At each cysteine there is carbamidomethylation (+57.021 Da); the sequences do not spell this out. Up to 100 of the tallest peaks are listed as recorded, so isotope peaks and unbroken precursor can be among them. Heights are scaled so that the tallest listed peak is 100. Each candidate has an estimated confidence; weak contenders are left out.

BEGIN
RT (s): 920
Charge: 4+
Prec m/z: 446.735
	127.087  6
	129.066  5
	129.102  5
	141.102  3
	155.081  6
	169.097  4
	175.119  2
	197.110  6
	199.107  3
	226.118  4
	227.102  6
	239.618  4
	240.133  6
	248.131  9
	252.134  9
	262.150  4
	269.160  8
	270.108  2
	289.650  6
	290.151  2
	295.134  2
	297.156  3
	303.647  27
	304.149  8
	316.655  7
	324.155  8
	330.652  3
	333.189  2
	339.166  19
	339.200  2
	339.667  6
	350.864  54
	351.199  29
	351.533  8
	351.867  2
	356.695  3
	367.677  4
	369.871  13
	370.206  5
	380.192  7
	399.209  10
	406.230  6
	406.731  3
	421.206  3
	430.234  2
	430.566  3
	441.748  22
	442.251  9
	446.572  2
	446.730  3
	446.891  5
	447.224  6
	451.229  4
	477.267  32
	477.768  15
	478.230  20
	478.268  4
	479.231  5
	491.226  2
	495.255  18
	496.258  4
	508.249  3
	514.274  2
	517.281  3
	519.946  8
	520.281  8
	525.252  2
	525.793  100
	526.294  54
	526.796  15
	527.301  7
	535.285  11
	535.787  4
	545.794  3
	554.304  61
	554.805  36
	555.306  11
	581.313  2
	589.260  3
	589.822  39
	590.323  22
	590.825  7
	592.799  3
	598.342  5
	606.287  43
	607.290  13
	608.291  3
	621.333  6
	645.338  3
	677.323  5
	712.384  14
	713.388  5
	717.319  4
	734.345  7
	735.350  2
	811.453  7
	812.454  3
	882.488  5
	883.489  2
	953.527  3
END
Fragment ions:
175.119	y1 +R
262.150	y2 +S
399.209	y3 +H
598.342	y5 +AK
712.384	y6 +N
356.695	y6 2+
811.453	y7 +V
406.230	y7 2+
882.488	y8 +A
441.748	y8 2+
953.527	y9 +A
477.267	y9 2+
525.793	y10 2+ +P
350.864	y10 3+
554.304	y11 2+ +G
369.871	y11 3+
589.822	y12 2+ +A
519.946	y16 3+
227.102	b2 +PE
324.155	b3 +P
421.206	b4 +P
478.230	b5 +G
606.287	b6 +Q
677.323	b7 +A
734.345	b8 +G
581.313	y5-NH3
517.281	y10-NH3 2+
545.794	y11-NH3 2+
645.338	y13-NH3 2+
589.260	b6-NH3
717.319	b8-NH3
199.107	a2
127.087	int PG-CO
129.066	int AG
141.102	int PA-CO
155.081	int PG
169.097	int PA
226.118	int AGP
240.133	int PAA
252.134	int PPG
297.156	int AGPA
339.200	int PAAV
380.192	int PPGQ
451.229	int PPGQA
508.249	int PPGQAG
351.199	y10 3+ 13C
351.533	y10 3+ 13C2
351.867	y10 3+ 13C3
370.206	y11 3+ 13C
406.731	y7 2+ 13C
442.251	y8 2+ 13C
477.768	y9 2+ 13C
478.268	y9 2+ 13C2
479.231	b5 13C
520.281	y16 3+ 13C
526.294	y10 2+ 13C
526.796	y10 2+ 13C2
527.301	y10 2+ 13C3
554.805	y11 2+ 13C
555.306	y11 2+ 13C2
590.323	y12 2+ 13C
590.825	y12 2+ 13C2
607.290	b6 13C
608.291	b6 13C2
713.388	y6 13C
735.350	b8 13C
812.454	y7 13C
883.489	y8 13C
Best hit: PEPPGQAGPAAVNAKHSR (confidence 99%)
PTMs: none
Chemical formula: C76H122N26O24
Measured neutral mass: 1782.911 Da
Order not fixed by the main ion series: P1-E2, A14-K15

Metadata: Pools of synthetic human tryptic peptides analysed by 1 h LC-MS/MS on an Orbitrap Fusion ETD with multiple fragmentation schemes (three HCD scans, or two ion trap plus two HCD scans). Sample conditions: run type: standard. Peptides were fragmented with HCD. The peptides are synthetic standards.